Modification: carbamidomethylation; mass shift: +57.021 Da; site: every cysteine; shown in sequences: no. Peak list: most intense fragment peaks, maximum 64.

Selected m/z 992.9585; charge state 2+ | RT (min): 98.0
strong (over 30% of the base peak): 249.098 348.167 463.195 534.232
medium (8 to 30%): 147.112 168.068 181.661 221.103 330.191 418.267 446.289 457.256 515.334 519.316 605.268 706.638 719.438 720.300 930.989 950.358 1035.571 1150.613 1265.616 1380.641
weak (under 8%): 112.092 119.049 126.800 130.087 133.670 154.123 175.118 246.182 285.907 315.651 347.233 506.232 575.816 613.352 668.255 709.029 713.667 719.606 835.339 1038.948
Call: [Gln->pyro-Glu]-QHVDAADDDGGTTSITATVK
Chance of being right: 0.99
Matched intensity: 67% | Backbone bonds with an ion: 13 of 19 | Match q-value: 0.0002 | Species: Mycobacterium tuberculosis | Stretches of unproven order: Q1-H2, G10-T13, S14-I15
Interpreted peaks: y1-NH3+ at 130.09, y1+ at 147.11, a2+ at 221.10, y2+ at 246.18, b2+ at 249.10, y3+ at 347.23, b3+ at 348.17, y4+ at 418.27, b4+ at 463.20, y5+ at 519.32, b5+ at 534.23, b6+ at 605.27, b14-H2O++ at 668.26, y7+ at 719.44, b7+ at 720.30, b9+ at 950.36, y11+ at 1035.57, y13+ at 1265.62, y14+ at 1380.64

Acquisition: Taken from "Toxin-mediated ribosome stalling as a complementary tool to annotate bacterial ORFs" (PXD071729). The sample comes from Mycobacterium tuberculosis H37Rv. For digestion, trypsin was used. Instrument = Orbitrap Eclipse.